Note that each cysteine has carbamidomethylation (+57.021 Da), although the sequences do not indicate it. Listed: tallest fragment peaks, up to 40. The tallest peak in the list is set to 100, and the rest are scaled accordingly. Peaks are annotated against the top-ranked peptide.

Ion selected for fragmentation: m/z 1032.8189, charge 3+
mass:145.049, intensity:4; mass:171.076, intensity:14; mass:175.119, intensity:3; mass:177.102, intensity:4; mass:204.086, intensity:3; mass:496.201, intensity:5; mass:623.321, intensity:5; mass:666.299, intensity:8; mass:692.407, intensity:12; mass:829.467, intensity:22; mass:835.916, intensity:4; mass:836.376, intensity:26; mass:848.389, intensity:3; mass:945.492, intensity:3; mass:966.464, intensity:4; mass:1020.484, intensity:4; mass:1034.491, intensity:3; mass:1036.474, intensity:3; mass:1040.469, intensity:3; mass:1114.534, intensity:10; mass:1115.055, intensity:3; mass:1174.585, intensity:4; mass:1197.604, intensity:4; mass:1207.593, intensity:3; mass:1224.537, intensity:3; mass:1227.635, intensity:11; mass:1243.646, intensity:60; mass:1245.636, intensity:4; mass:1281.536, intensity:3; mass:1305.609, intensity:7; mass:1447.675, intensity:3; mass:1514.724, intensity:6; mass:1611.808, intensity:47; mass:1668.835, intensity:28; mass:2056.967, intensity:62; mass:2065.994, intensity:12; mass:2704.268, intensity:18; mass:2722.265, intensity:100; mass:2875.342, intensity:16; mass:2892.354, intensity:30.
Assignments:
- y1+, 175.119
- y6+, 692.407
- y7+, 829.467
- y11+, 1243.646
- y15+, 1611.808
- y16+, 1668.835
- y20+, 2056.967
- y27+, 2722.265
- y29+, 2892.354
- b11+, 1040.469
- y20-NH3++, 1020.484
- y27-H2O+, 2704.268
- y29-NH3+, 2875.342
- a2+, 177.102
- internal P[+15.9949]G, 171.076
- internal P[+15.9949]P[+15.9949]GPD, 496.201
Rank 1: GFP[+15.9949]GP[+15.9949]P[+15.9949]GPDGLP[+15.9949]GSMGP[+15.9949]PGTP[+15.9949]SVDHGFLVTR [doubtful, 20%]; GFP[+15.9949]GP[+15.9949]P[+15.9949]GPDGLPGSM[+15.9949]GPP[+15.9949]GTP[+15.9949]SVDHGFLVTR [doubtful, 15%]; other [leaning, 65%]
The doubt is over which residue is modified.

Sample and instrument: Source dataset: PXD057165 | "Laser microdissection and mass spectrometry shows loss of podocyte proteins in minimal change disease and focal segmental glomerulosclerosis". The origin of the sample is Homo sapiens. Sample details: material: kidney glomeruli (laser-microdissected, FFPE biopsy); clinical group: control (time zero kidney transplant). Enzymatic digestion was performed using trypsin. Recorded on Q Exactive.